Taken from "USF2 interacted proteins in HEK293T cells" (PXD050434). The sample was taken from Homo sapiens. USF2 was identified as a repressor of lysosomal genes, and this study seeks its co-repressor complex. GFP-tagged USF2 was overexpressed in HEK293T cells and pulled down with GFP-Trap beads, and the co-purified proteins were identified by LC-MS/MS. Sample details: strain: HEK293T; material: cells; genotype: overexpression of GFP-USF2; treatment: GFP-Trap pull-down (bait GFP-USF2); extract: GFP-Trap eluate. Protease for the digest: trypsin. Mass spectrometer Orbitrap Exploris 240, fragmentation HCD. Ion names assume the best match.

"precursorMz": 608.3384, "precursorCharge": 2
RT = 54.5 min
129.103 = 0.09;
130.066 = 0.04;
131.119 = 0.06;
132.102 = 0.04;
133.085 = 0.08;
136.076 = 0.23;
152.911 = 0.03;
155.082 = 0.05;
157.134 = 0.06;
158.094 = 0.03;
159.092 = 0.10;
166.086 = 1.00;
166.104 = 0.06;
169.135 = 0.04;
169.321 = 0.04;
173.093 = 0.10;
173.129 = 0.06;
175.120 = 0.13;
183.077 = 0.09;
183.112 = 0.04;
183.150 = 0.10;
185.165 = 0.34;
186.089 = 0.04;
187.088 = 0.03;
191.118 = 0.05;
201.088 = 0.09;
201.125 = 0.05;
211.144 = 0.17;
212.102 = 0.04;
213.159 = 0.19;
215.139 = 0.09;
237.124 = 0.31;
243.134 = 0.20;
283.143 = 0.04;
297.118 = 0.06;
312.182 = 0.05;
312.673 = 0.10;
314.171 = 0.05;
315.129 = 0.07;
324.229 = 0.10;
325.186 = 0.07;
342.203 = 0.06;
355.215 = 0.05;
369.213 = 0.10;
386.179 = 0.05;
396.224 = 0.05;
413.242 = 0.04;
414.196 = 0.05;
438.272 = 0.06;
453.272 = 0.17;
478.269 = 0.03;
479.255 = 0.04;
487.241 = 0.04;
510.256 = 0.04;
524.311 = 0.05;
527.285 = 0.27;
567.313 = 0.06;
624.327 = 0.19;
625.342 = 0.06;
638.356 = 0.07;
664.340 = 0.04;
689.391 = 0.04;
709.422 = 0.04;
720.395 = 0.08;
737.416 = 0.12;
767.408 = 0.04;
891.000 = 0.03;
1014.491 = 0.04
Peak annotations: y1+ = 166.086; y2+ = 237.124; y4+ = 479.255; y6+ = 689.391; b2+ = 213.159; b3+ = 342.203; b4+ = 413.242; b5+ = 527.285; b6+ = 624.327; b7+ = 737.416; b5-NH3+ = 510.256; b7-NH3+ = 720.395; a2+ = 185.165; a7+ = 709.422; int AN-CO = 158.094; int EA-CO = 173.093; int EA-H2O = 183.077; int PL-CO = 183.150; int AN = 186.089; int EA = 201.088; int PL = 211.144; int NP = 212.102; int LE-CO = 215.139; int LE = 243.134; int ANP = 283.143; int EAN-H2O = 297.118; int LEA = 314.171; int EAN = 315.129; int PLL = 324.229; int NPL = 325.186; int ANPL = 396.224; int VEAN = 414.196; int NPLL = 438.272; int PLLE = 453.272; int PLLEA = 524.311
Possible identities: {"IVEANPLLEAF": "high"}
Molecular formula: C57H90N12O17
Calculated mass: 1214.6547 Da
Matched intensity: 69%
Bond coverage: 8 of 10
Source protein: Unconventional myosin-VI (MYO6, Q9UM54)
Location: 182-192
Taxon: Homo sapiens
Precursor neutral mass: 1214.662 Da
Cleavage: one end was not made by the enzyme
Residues whose order the peaks leave open: I1-V2, L8-E9